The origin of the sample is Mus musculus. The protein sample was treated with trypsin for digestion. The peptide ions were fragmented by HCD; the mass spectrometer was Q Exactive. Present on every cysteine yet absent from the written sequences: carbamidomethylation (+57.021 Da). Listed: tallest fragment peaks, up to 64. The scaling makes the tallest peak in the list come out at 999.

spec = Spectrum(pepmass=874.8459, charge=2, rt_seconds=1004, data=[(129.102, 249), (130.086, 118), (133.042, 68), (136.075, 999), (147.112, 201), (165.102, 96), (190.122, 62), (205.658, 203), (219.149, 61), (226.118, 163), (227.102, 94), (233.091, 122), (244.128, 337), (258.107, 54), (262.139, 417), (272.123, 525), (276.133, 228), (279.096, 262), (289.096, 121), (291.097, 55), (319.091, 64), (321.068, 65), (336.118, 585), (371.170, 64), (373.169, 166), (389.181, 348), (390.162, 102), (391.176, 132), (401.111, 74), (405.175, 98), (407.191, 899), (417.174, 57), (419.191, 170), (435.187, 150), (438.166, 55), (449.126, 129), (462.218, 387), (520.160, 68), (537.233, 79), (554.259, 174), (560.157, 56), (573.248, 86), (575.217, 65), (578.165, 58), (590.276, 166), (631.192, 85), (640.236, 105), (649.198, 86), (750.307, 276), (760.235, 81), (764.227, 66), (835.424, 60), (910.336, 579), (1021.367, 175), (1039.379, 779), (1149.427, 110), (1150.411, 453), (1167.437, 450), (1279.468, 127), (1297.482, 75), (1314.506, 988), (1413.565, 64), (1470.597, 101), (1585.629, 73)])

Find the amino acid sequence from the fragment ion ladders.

The neutral mass calculated from the precursor m/z 874.8459 and charge 2+ is 1747.677 Da.

Beginning at water plus a proton (19.018), read the y ions from the C-terminus:
y1 147.112: +128.094 = K
y2 262.139: +115.027 = D
y4 462.218: +200.079 = a gap (could be A + E, in either order)
y5 590.276: +128.058 = Q
y6 750.307: +160.031 = C(+57.02)
y7 910.336: +160.029 = C(+57.02)
y8 1039.379: +129.043 = E
y9 1167.437: +128.058 = Q
y10 1314.506: +147.069 = F
y11 1413.565: +99.059 = V
y12 1470.597: +57.032 = G
y13 1585.629: +115.032 = possibly D
Delta mass, final y ion to intact peptide (MH+): 163.06 = Y

The b series goes from the N-terminus, and its starting value is a proton (1.007):
b2 279.096: +278.089 = a gap (could be D + Y, or M + M(+15.99), in either order)
b3 336.118: +57.022 = G
b4 435.187: +99.069 = V

Sequence with mass gaps: Y(115.032 Da)GVFQECCQ(200.079 Da)DK.

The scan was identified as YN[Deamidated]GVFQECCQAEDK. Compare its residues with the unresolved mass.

115.032 Da is N[Deamidated], whose residues add up to 115.027.
200.079 Da is AE, whose residues add up to 200.080.
Its calculated mass is 1747.682 Da, and the precursor gives 1747.677.

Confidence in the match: near certain
Assigned peaks: 136.075 [imm(Y)], 1314.506 [y10], 407.191 [a4], 1039.379 [y8], 336.118 [b3], 910.336 [y7], 272.123 [int(N[Deamidated]GV)], 1150.411 [y9-NH3], 1167.437 [y9], 262.139 [y2], 462.218 [y4], 244.128 [y2-H2O], 750.307 [y6], 279.096 [b2], 129.102 [y1-H2O], 276.133 [int(FQ)], 147.112 [y1], 1021.367 [y8-H2O], 419.191 [int(N[Deamidated]GVF)], 373.169 [y3-H2O], 590.276 [y5], 435.187 [b4], 449.126 [int(CCQ)], 289.096 [int(CQ)], 130.086 [y1-NH3], 1149.427 [y9-H2O], 1470.597 [y12], 405.175 [int(FQE)], 573.248 [y5-NH3], 1297.482 [y10-NH3], 1585.629 [y13], 520.160 [int(CCQA)], 133.042 [imm(C(cam))], 575.217 [y9-H2O 2+], 321.068 [int(CC)], 319.091 [b3-NH3], 1413.565 [y11], 578.165 [int(QECC)], 417.174 [b4-H2O], 258.107 [int(QE)]